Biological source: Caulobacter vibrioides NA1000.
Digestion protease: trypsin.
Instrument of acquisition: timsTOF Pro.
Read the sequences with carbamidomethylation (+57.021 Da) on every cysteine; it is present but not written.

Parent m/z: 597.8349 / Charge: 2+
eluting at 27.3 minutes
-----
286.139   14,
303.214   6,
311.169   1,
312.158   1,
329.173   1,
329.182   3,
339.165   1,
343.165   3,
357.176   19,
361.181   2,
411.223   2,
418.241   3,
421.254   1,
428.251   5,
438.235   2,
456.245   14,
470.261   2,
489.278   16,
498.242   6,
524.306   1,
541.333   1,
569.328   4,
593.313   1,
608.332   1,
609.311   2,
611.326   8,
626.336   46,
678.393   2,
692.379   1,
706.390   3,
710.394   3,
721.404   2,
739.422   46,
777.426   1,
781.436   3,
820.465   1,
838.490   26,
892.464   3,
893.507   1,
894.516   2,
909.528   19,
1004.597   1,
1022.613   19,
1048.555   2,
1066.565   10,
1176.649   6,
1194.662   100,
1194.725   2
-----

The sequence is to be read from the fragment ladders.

Neutral mass 1193.655 Da (precursor m/z 597.8349, 2+).

Series: y; read from: C-terminus; start: water plus a proton (19.018):
y2 303.214: +284.196 = perhaps K + R (order unknown)
y3 418.241: +115.027 = D
y4 489.278: +71.037 = A
y5 626.336: +137.058 = H
y6 739.422: +113.086 = L/I
y7 838.490: +99.068 = V
y8 909.528: +71.038 = A
y9 1022.613: +113.085 = L/I
End of the y ladder to MH+: 172.05 = perhaps D + G (order unknown)

b series, read from the N-terminus, beginning at a proton (1.007):
b? 286.139: +285.132 = perhaps E + R, or V + W (order unknown)
b? 357.176: +71.037 = A
b? 456.245: +99.069 = V
b? 569.328: +113.083 = L/I
b? 706.390: +137.062 = H
b? 777.426: +71.036 = A
b? 1048.555: +271.129 = perhaps D + R (order unknown)
Going from the last b ion to the whole peptide (MH+ minus water): 128.10 = K

Joining the ladders at b 1048.555 and y 303.214: 156.10 = R

Reading, N- to C-terminus: {172.05}LAVLHADRK (unresolved stretches are given as masses). Leu and Ile weigh the same, so both are written L.

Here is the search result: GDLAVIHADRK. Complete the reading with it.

GD weighs 172.048, for the gap of 172.05.
The whole peptide comes to 1193.652 Da, against 1193.655 measured.

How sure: high
Peak labels: 303.214 [y2]; 418.241 [y3]; 489.278 [y4]; 626.336 [y5]; 739.422 [y6]; 838.490 [y7]; 909.528 [y8]; 1022.613 [y9]; 286.139 [b3]; 357.176 [b4]; 456.245 [b5]; 569.328 [b6]; 706.390 [b7]; 777.426 [b8]; 1048.555 [b10]; 608.332 [y5-H2O]; 609.311 [y5-NH3]; 721.404 [y6-H2O]; 1004.597 [y9-H2O]; 339.165 [b4-H2O]; 438.235 [b5-H2O]; 329.182 [a4]; 428.251 [a5]; 541.333 [a6]; 678.393 [a7]; 1194.662 [parent]; 421.254 [AVIH internal]